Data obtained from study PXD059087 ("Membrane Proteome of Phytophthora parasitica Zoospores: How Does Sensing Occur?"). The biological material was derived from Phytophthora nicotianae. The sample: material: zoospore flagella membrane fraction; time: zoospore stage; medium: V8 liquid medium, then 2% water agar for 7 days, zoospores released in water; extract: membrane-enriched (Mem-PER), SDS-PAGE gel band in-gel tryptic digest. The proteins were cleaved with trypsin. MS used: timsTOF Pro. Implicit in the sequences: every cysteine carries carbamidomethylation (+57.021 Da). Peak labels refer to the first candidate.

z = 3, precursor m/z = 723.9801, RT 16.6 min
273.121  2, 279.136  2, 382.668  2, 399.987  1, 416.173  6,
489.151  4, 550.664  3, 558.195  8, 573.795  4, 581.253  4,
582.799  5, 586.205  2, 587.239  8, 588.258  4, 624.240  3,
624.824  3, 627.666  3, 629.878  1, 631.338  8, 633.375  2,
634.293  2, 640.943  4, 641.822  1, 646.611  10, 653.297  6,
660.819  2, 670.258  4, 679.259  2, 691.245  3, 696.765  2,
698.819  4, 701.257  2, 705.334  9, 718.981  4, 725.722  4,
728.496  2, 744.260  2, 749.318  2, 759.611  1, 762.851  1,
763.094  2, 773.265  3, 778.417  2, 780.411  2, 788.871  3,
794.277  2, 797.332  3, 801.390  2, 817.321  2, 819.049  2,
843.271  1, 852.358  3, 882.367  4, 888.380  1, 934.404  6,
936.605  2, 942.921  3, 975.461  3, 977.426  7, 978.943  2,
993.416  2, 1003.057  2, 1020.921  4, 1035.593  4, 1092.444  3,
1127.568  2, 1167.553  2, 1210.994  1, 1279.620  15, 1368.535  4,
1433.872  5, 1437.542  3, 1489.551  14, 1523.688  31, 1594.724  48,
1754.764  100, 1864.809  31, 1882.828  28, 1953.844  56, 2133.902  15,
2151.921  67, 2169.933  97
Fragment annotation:
631.338 → y5
778.417 → y6
582.799 → y9^2+
1279.620 → y10
1523.688 → y12
1594.724 → y13
1754.764 → y14
1882.828 → y15
1953.844 → y16
977.426 → y16^2+
416.173 → b4
696.765 → b12^2+
573.795 → y9-H2O^2+
788.871 → y13-H2O^2+
1864.809 → y15-H2O
558.195 → b5-H2O
744.260 → b7-H2O
2169.933 → prec
Candidates:
1. ESAQCADEDEKEFQNIEK, confident
Chemical formula: C88H136N24O38S; Precursor error: +0.8 ppm; Share of listed intensity explained: 62%; Backbone bonds with an ion: 9 of 17; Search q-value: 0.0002; Stretches of unproven order: E1-S2, D7-E8, E10-E12, Q14-K18